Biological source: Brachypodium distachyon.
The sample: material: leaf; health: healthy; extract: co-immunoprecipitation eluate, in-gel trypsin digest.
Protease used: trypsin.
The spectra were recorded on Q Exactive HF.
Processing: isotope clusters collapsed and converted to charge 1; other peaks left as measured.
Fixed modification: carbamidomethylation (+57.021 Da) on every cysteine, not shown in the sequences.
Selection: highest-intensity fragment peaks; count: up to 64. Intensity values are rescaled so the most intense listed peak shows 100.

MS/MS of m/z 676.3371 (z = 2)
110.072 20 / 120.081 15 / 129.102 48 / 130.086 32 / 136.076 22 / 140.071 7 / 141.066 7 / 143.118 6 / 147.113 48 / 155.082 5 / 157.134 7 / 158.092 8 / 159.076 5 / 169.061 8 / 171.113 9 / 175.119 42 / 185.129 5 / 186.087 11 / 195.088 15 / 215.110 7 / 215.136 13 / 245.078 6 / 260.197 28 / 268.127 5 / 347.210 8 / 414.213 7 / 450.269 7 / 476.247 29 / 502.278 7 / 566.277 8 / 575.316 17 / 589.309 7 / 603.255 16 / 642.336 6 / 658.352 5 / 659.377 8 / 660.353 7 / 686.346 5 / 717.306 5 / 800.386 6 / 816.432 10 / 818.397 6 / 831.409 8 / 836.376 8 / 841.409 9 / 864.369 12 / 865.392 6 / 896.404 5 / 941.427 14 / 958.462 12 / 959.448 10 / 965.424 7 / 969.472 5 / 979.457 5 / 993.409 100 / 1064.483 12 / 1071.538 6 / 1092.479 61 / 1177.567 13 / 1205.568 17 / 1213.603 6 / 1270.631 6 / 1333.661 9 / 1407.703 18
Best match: AMREDGGFEVIK
Certainty: 90%
Could also be: none found
Mods: none | Elemental formula: C58H94N16O19S | Theoretical neutral mass: 1350.6602 Da | Mass error: -0.4 ppm | Share of listed intensity explained: 47% | Bond coverage: 6 of 11 | Order taken from the database: A1-D5
Interpreted peaks:
110.072 20 unknown / 120.081 15 Imm-F / 129.102 48 y1-H2O / 130.086 32 y1-NH3 / 136.076 22 unknown / 140.071 7 unknown / 141.066 7 unknown / 143.118 6 unknown / 147.113 48 y1 / 155.082 5 unknown / 157.134 7 unknown / 158.092 8 unknown / 159.076 5 unknown / 169.061 8 unknown / 171.113 9 unknown / 175.119 42 unknown / 185.129 5 unknown / 186.087 11 unknown / 195.088 15 unknown / 215.110 7 unknown / 215.136 13 unknown / 245.078 6 unknown / 260.197 28 y2 / 268.127 5 unknown / 347.210 8 unknown / 414.213 7 unknown / 450.269 7 unknown / 476.247 29 unknown / 502.278 7 unknown / 566.277 8 unknown / 575.316 17 unknown / 589.309 7 unknown / 603.255 16 b5 / 642.336 6 unknown / 658.352 5 unknown / 659.377 8 unknown / 660.353 7 unknown / 686.346 5 unknown / 717.306 5 b7 / 800.386 6 unknown / 816.432 10 unknown / 818.397 6 unknown / 831.409 8 unknown / 836.376 8 a8 / 841.409 9 unknown / 864.369 12 b8 / 865.392 6 unknown / 896.404 5 unknown / 941.427 14 unknown / 958.462 12 unknown / 959.448 10 unknown / 965.424 7 unknown / 969.472 5 unknown / 979.457 5 unknown / 993.409 100 b9 / 1064.483 12 a10 / 1071.538 6 unknown / 1092.479 61 b10 / 1177.567 13 a11 / 1205.568 17 b11 / 1213.603 6 unknown / 1270.631 6 unknown / 1333.661 9 unknown / 1407.703 18 unknown